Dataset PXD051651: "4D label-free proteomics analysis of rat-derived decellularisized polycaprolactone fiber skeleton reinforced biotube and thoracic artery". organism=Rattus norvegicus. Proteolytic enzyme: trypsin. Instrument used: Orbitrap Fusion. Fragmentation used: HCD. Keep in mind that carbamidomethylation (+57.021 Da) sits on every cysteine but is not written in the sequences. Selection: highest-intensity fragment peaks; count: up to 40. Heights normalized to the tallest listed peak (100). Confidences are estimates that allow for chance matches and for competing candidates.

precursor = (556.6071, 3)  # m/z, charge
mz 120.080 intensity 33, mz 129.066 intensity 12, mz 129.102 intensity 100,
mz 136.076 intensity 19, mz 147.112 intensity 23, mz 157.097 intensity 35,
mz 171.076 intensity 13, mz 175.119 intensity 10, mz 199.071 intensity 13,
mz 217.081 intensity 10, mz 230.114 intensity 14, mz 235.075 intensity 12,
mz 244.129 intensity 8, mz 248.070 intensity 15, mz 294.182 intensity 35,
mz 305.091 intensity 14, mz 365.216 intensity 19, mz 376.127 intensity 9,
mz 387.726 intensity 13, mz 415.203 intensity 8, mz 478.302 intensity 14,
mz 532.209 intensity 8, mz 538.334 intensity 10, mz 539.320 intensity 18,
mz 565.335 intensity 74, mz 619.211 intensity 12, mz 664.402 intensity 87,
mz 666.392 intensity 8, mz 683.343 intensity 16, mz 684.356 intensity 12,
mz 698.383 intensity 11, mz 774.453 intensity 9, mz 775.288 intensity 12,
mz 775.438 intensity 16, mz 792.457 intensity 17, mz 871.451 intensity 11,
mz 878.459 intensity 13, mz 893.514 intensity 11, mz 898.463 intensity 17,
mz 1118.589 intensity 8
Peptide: GVSCGAGADTQVSLAFK - 0.99
Molecular formula: C70H114N20O25S; Backbone bonds with an ion: 11 of 16; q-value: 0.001; Source protein: Collagen alpha-5(VI) chain (Col6a5, A0A0G2JTX7); Location: 1259-1275; Order not shown by the fragments: G1-V2, C4-A6, G7-D9
Peak identities: 147.112: y1 | 294.182: y2 | 365.216: y3 | 478.302: y4 | 565.335: y5 | 664.402: y6 | 792.457: y7 | 893.514: y8 | 157.097: b2 | 244.129: b3 | 532.209: b6 | 774.453: y7-18 | 775.438: y7-17 | 387.726: y7-18^2 | 1118.589: y11-18 | 129.102: a2 | 129.066: GA internal | 199.071: DT-18 internal | 217.081: DT internal | 230.114: TQ internal | 248.070: SC internal | 305.091: SCG internal | 376.127: SCGA internal | 120.080: immonium F